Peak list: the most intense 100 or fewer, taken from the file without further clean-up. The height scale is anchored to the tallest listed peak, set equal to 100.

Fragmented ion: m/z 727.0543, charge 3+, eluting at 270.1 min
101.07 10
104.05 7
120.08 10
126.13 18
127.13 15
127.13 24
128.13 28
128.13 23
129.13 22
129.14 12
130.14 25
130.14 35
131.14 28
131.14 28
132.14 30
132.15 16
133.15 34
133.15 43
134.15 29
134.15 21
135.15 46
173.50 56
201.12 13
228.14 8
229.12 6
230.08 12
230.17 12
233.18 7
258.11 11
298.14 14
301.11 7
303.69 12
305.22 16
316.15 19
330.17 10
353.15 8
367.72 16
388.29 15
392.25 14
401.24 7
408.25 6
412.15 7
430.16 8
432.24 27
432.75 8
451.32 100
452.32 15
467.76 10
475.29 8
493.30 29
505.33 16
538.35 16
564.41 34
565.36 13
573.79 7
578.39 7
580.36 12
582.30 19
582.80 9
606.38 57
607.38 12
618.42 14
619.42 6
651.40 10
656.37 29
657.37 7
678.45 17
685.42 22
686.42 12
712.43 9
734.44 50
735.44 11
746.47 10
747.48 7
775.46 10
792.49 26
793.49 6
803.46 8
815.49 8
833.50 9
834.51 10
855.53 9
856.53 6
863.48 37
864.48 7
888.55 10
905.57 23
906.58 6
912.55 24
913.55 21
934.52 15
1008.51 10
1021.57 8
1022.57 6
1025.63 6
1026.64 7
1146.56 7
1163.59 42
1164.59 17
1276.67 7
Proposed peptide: (+304.21)-SILQSMGMEDAFNK(+304.21)
Reliability: very strong, 99%
Molecular formula: C82[13C]14H157N19[15N]4O29S2
Calculated monoisotopic mass: 2178.1310 Da
Precursor mass error: +4.6 ppm
Share of listed intensity explained: 44%
Taxon: Mus musculus
Assigned peaks: 101.07 -> immonium Q, 104.05 -> immonium M, 120.08 -> immonium F, 126.13 -> reporter ion, 127.13 -> reporter ion, 127.13 -> reporter ion, 128.13 -> reporter ion, 128.13 -> reporter ion, 129.13 -> reporter ion, 129.14 -> reporter ion, 130.14 -> reporter ion, 130.14 -> reporter ion, 131.14 -> reporter ion, 131.14 -> reporter ion, 132.14 -> reporter ion, 132.15 -> reporter ion, 133.15 -> reporter ion, 133.15 -> reporter ion, 134.15 -> reporter ion, 134.15 -> reporter ion, 135.15 -> reporter ion, 305.22 -> tag ion, 392.25 -> b(1), 451.32 -> y(1), 452.32 -> y(1) 13C, 505.33 -> b(2), 565.36 -> y(2), 618.42 -> b(3), 619.42 -> b(3) 13C, 712.43 -> y(3), 746.47 -> b(4), 747.48 -> b(4) 13C, 815.49 -> b(5)-18, 833.50 -> b(5), 834.51 -> b(5) 13C, 1021.57 -> b(7), 1022.57 -> b(7) 13C

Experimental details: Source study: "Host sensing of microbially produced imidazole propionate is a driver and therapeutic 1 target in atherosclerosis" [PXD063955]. Origin (species): Mus musculus. Digestion enzyme: trypsin. Acquired on Orbitrap Fusion with HCD.